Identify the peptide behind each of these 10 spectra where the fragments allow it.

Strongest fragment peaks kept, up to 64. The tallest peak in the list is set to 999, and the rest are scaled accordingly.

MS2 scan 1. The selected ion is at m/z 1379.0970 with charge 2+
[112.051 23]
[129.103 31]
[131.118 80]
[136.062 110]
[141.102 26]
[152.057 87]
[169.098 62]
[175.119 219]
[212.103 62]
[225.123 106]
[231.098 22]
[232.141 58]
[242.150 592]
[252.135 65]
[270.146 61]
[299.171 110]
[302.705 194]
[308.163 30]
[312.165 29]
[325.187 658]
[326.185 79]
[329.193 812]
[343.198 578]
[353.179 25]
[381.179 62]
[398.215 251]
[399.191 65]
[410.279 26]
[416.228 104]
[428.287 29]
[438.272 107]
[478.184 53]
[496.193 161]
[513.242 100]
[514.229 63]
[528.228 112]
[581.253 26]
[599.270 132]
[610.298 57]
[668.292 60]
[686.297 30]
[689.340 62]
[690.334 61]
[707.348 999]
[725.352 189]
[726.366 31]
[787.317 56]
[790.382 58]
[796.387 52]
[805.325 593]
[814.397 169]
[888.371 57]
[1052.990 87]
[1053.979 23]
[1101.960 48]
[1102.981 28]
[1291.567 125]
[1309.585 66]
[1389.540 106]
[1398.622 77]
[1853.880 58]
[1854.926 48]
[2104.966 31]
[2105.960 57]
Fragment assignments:
141.102	int PA-CO
169.098	int PA
175.119	y1
225.123	b2-NH3
231.098	int TE
232.141	y2
242.150	b2
252.135	int PAT-H2O
270.146	int PAT
312.165	y3-NH3
325.187	b3-H2O
329.193	y3
343.198	b3
398.215	y4-H3PO4
399.191	int PATE
438.272	b4-H2O
478.184	y4-H2O
496.193	y4
513.242	y5-H3PO4
528.228	int PATEE
599.270	int PATEEA
610.298	y6-H3PO4
707.348	y7-H3PO4
787.317	y7-H2O
805.325	y7
1389.540	y13-H3PO4
Top hit: LQTIPATEEASKPSGMET[Phospho]PPDS[Phospho]PGR picked at isotope +1 (likely) or LQTIPATEEAS[Phospho]KPSGMETPPDS[Phospho]PGR picked at isotope +1 (unlikely) or LQTIPAT[Phospho]EEASKPSGMETPPDS[Phospho]PGR picked at isotope +1 (unlikely)
Source protein: ubiquitinyl hydrolase 1 (NCU00480, Q7RWU7); Neutral mass: 2756.179 Da (M+1 peak)

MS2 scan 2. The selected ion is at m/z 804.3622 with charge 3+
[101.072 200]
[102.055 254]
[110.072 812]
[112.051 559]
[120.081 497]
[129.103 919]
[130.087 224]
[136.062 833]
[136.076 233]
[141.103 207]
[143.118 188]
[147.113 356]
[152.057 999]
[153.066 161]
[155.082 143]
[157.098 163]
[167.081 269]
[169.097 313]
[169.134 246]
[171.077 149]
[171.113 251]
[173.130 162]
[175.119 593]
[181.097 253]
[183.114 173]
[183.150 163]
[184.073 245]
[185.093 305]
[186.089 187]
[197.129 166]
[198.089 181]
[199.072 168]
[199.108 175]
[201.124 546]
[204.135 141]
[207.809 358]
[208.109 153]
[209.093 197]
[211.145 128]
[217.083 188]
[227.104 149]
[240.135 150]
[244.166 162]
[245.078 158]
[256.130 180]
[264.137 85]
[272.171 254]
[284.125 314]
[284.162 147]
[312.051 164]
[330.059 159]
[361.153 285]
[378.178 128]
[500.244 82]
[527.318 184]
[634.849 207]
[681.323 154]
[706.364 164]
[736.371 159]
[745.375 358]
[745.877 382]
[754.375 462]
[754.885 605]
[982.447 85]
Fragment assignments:
101.072	a1
110.072	immonium H
129.103	y1-H2O
130.087	y1-NH3
136.076	immonium Y
147.113	y1
204.135	y2
208.109	b2-H2O
209.093	b2-NH3
500.244	y5-NH3
706.364	b7-H3PO4
982.447	y10
Top hit: QPTNPS[Phospho]VTTLTAHGGYGMQANGK picked at isotope +1 (unlikely) or Q[Deamidated]PTNPSVT[Phospho]TLTAHGGYGMQANGK (unlikely) or QPTN[Deamidated]PSVT[Phospho]TLTAHGGYGMQANGK (unlikely)
Neutral mass: 2410.065 Da (M+1 peak)

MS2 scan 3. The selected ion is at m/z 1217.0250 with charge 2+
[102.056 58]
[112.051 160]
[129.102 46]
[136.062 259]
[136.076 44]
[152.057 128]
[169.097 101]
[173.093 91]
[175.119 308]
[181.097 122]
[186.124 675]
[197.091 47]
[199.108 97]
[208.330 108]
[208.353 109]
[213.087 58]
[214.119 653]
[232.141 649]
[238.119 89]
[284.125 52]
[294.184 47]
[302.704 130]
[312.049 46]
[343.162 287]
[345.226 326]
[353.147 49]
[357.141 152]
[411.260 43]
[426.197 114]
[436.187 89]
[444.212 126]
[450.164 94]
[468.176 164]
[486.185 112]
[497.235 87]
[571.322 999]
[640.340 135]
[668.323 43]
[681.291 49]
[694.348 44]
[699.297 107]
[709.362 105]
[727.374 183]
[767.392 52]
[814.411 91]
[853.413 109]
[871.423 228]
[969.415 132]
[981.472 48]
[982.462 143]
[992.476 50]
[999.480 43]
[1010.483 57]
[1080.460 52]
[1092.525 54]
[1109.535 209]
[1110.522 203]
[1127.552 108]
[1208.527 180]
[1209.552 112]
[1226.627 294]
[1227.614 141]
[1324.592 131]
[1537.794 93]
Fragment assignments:
102.056	immonium E
173.093	int TA
175.119	y1
181.097	int PT-H2O
186.124	a2
197.091	b2-NH3
199.108	int PT
213.087	int DP
214.119	b2
232.141	y2
343.162	b3
345.226	y3
411.260	int PTIV
426.197	b4-H2O
444.212	b4
497.235	b5-H2O
571.322	y5
640.340	y6-H3PO4
699.297	b7-H3PO4
727.374	y7-H3PO4
814.411	y8-H3PO4
871.423	y9-H3PO4
969.415	y9
999.480	y10-H3PO4
1010.483	b10-H3PO4
1110.522	y21-H3PO4^2+
1127.552	y11-H3PO4
1324.592	y12
1537.794	y15-H3PO4
Top hit: NVETAS[Phospho]DPTIVQQGSSS[Phospho]PELGR picked at isotope +1 (probable)
Modified residues: phosphorylation on S6 and phosphorylation on S17; Monoisotopic mass: 2431.0305 Da; Source protein: Uncharacterized protein (NCU01283, V5IMD1); Neutral mass: 2432.035 Da (M+1 peak)

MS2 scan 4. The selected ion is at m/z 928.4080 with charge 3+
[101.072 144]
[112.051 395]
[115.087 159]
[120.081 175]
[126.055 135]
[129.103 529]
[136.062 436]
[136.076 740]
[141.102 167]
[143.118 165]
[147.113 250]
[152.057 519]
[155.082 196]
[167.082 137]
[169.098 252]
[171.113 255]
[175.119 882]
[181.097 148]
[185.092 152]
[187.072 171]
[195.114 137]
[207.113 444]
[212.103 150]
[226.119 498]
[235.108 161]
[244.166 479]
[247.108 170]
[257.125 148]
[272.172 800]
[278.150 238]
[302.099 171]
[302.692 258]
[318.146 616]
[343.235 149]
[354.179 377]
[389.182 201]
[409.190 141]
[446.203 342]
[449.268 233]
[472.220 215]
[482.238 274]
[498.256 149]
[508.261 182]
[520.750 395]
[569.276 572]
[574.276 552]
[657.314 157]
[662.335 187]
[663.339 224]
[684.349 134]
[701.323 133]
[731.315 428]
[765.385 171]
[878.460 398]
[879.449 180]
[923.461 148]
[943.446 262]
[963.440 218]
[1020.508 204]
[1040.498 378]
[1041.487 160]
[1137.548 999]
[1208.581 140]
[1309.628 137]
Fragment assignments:
101.072	immonium Q
136.076	immonium Y
175.119	y1
207.113	a2
212.103	int GPG
226.119	int AGP
235.108	b2
318.146	b3-H3PO4
354.179	int PQQ
389.182	b4-H3PO4
446.203	b5-H3PO4
472.220	y7^2+
482.238	int PQQQ
520.750	y8^2+
569.276	y9^2+
731.315	b8-H3PO4
943.446	y7
1040.498	y8
1137.548	y9
1208.581	y10
1309.628	y11
Top hit: AYT[Phospho]AGPGMPQQQYTAPPPQQHYDR picked at isotope +1 (likely) or AYTAGPGMPQQQY[Phospho]TAPPPQQHYDR picked at isotope +1 (unlikely)
Source protein: Chitin synthase activator (NCU02592, Q7SG28); Neutral mass: 2782.202 Da (M+1 peak)

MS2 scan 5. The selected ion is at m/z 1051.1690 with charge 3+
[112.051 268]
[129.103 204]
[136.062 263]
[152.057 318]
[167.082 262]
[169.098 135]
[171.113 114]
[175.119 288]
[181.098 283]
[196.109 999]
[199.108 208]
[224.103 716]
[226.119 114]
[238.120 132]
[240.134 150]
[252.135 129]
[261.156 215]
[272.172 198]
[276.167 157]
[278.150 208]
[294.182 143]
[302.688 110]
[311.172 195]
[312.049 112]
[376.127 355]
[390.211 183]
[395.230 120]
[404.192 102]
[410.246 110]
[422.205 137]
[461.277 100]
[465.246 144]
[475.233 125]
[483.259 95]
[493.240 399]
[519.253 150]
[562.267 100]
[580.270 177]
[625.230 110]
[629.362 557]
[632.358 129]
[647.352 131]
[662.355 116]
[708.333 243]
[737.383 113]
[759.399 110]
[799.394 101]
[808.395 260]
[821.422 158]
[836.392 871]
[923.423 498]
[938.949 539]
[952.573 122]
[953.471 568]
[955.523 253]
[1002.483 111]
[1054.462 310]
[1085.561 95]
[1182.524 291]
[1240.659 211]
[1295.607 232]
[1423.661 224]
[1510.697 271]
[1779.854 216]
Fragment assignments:
129.103	y1-H2O
261.156	y2
461.277	y4
629.362	y6
662.355	y13-H3PO4^2+
759.399	y15-H3PO4^2+
799.394	y15-H2O^2+
808.395	y15^2+
955.523	y9
1240.659	y12
Top hit: ST[Phospho]PTLTTAPAAAVTTAPPT[Phospho]PSTPTQPASLNK picked at isotope +1 (unlikely) or S[Phospho]TPTLTTAPAAAVTTAPPT[Phospho]PSTPTQPASLNK picked at isotope +1 (unlikely) or STPTLT[Phospho]TAPAAAVTTAPPT[Phospho]PSTPTQPASLNK picked at isotope +1 (unlikely) or STPT[Phospho]LTTAPAAAVTTAPPT[Phospho]PSTPTQPASLNK picked at isotope +1 (unlikely)
Neutral mass: 3150.485 Da (M+1 peak)

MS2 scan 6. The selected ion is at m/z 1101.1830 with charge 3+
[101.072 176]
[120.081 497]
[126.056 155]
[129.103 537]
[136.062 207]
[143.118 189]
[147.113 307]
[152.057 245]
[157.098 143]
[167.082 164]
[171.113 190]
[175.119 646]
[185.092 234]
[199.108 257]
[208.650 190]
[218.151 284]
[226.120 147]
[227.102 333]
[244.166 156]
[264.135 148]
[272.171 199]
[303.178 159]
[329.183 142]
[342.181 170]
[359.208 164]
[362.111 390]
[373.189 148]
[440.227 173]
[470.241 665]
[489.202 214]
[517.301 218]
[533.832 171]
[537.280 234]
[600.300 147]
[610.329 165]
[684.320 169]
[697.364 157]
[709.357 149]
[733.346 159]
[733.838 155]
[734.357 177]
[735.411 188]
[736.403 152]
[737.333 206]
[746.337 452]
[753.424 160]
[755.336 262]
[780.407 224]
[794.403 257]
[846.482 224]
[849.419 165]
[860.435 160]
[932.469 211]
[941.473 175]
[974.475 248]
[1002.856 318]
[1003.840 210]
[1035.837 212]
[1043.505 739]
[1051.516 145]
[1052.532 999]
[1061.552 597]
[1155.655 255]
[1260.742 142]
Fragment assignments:
101.072	immonium Q
120.081	immonium F
129.103	a2
157.098	b2
175.119	y1
303.178	y2
342.181	int PPF
362.111	int PPS[Phospho]
373.189	int PFQ
470.241	int PPFQ
537.280	y4
709.357	y6
735.411	b8-H2O
736.403	b8-NH3
753.424	b8
755.336	y14-H3PO4^2+
780.407	y7
849.419	y8-H3PO4
1051.516	y10-H3PO4
Top hit: GVGIQQGLPSSISPPFQPPS[Phospho]PTTS[Phospho]ATASFQR picked at isotope +1 (possible) or GVGIQQGLPSSIS[Phospho]PPFQPPSPTTS[Phospho]ATASFQR picked at isotope +1 (unlikely) or GVGIQQGLPSS[Phospho]ISPPFQPPSPTTS[Phospho]ATASFQR picked at isotope +1 (unlikely)
Neutral mass: 3300.527 Da (M+1 peak)

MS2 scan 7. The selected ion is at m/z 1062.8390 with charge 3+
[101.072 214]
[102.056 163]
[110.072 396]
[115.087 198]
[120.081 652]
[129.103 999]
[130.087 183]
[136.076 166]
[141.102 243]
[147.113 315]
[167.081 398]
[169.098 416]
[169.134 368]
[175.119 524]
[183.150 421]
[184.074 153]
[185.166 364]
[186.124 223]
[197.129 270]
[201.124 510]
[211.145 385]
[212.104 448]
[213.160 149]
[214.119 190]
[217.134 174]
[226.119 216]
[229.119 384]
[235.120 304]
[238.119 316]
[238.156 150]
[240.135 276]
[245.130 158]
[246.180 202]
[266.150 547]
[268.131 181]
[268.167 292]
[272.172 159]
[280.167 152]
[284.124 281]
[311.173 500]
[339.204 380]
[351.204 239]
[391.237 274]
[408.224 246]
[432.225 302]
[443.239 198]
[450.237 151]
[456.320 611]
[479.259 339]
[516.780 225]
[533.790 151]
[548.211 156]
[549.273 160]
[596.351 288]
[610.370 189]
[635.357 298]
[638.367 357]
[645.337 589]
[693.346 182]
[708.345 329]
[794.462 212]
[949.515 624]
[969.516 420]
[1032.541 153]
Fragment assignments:
101.072	immonium Q
102.056	immonium E
110.072	immonium H
120.081	immonium F
141.102	b3-H2O^2+
175.119	y1
217.134	y3-NH3^2+
240.135	int AAP
268.167	int GLP
311.173	y5-NH3^2+
339.204	int PIQ
516.780	y9-H3PO4^2+
533.790	b10^2+
638.367	y5
949.515	y8
969.516	b9
1032.541	y9-H3PO4
Top hit: KLGHSEFGLPIQSAAPS[Phospho]TPGT[Phospho]PVDSTFKR picked at isotope +1 (unlikely) or KLGHSEFGLPIQSAAPST[Phospho]PGT[Phospho]PVDSTFKR picked at isotope +1 (unlikely) or KLGHSEFGLPIQS[Phospho]AAPSTPGT[Phospho]PVDSTFKR picked at isotope +1 (unlikely)
Neutral mass: 3185.495 Da (M+1 peak)

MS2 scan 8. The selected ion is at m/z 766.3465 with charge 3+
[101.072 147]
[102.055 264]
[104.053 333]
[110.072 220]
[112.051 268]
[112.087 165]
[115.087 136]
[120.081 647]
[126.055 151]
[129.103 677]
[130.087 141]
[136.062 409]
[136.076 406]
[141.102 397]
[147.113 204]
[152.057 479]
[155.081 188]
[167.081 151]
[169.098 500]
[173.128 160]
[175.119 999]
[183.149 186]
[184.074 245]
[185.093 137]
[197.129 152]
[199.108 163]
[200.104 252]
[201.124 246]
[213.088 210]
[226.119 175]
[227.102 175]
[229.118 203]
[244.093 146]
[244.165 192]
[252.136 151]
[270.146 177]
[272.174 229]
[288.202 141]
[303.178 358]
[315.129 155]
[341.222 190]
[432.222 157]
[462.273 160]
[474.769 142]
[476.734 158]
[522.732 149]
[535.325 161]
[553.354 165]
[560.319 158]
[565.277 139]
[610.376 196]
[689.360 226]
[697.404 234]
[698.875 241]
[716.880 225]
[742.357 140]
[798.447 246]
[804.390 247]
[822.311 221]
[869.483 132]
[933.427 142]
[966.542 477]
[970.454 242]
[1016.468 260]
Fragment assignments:
101.072	immonium Q
102.055	immonium E
104.053	immonium M
112.087	immonium R-NH3
175.119	y1
200.104	b2
244.093	int DAG
252.136	int PAT-H2O
270.146	int PAT
288.202	y2
315.129	b3
553.354	y5-H3PO4
610.376	y6-H3PO4
697.404	y7-H3PO4
798.447	y8-H3PO4
869.483	y9-H3PO4
966.542	y10-H3PO4
Top hit: AQDAGDVSDMLEPATSGPS[Phospho]VLR picked at isotope +1 (likely) or AQDAGDVSDMLEPATS[Phospho]GPSVLR picked at isotope +1 (unlikely)
Source protein: Uncharacterized protein (NCU03083, Q7SDS7); Neutral mass: 2296.018 Da (M+1 peak)

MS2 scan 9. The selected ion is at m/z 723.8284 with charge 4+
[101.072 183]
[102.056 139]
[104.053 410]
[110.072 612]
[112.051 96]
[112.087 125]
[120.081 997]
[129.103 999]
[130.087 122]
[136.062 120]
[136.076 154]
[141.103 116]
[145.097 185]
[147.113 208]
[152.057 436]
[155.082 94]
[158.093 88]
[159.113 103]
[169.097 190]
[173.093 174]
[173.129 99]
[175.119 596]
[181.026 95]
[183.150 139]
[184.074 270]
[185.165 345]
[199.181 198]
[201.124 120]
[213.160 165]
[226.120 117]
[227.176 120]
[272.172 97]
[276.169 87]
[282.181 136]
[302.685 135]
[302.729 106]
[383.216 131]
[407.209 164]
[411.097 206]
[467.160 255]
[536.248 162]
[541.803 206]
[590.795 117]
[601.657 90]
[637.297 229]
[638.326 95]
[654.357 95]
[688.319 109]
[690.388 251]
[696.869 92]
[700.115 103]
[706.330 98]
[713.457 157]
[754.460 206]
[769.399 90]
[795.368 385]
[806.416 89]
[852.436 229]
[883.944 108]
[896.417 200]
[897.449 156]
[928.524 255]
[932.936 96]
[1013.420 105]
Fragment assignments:
102.056	immonium E
104.053	immonium M
110.072	immonium H
112.087	immonium R-NH3
158.093	y1-NH3
175.119	y1
276.169	y2
407.209	y3
536.248	y4
637.297	y5
706.330	y6-H2O
754.460	b7-H3PO4
795.368	y7
852.436	b7
883.944	b17-H3PO4^2+
896.417	y8
932.936	b17^2+
Top hit: RKSS[Phospho]TVIPGHMMSSIGDMTASTEMTR picked at isotope +1 (unlikely) or RKS[Phospho]STVIPGHMMSSIGDMTASTEMTR picked at isotope +1 (unlikely) or RKSST[Phospho]VIPGHMMSSIGDMTASTEMTR picked at isotope +1 (unlikely)
Source protein: SPX domain-containing protein (NCU01540, Q7RWZ3); Neutral mass: 2891.284 Da (M+1 peak)

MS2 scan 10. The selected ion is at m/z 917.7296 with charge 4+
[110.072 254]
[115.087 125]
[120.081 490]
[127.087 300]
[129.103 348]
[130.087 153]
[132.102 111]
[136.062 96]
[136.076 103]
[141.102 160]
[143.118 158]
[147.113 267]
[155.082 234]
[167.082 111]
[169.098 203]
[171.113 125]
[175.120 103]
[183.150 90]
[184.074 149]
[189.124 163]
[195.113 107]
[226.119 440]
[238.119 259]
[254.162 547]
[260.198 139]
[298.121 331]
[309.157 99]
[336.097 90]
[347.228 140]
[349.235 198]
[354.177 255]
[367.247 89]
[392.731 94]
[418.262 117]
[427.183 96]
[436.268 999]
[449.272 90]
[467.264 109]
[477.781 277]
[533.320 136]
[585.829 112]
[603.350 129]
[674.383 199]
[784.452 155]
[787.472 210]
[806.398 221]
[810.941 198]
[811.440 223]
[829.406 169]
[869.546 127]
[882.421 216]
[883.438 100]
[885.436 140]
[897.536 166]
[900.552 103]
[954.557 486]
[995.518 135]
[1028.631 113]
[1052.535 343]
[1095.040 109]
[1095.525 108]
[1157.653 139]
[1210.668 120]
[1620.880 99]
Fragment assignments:
127.087	int PG-CO
132.102	y1
155.082	int PG
171.113	y2-H2O
175.120	b3-H2O^2+
189.124	y2
195.113	int PP
226.119	int PQ
254.162	b2
309.157	int GPPG
349.235	b3-H2O
354.177	int QPQ
367.247	b3
392.731	b8-H3PO4^2+
436.268	b4-H3PO4
449.272	b9-H3PO4^2+
467.264	int PQQL
477.781	b10-H3PO4^2+
533.320	b5-H3PO4
603.350	b13-H3PO4^2+
674.383	y12^2+
784.452	b8-H3PO4
806.398	b23^3+
882.421	b8
885.436	b18-NH3^2+
897.536	b9-H3PO4
954.557	b10-H3PO4
995.518	b9
1052.535	b10
1210.668	y23-H3PO4^2+
Top hit: RPLS[Phospho]PPPGLGPPGGQQGLPIRS[Phospho]PEKPQPQQLIGL picked at isotope +1 (probable)
Modified residues: phosphorylation on S4 and phosphorylation on S22; Monoisotopic mass: 3665.8848 Da; Source protein: WHIM1 domain-containing protein (NCU00412, Q7RYP9); Neutral mass: 3666.889 Da (M+1 peak)

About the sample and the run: The sample comes from Neurospora crassa. For digestion, trypsin was used. The experiment used Q Exactive as its mass spectrometer.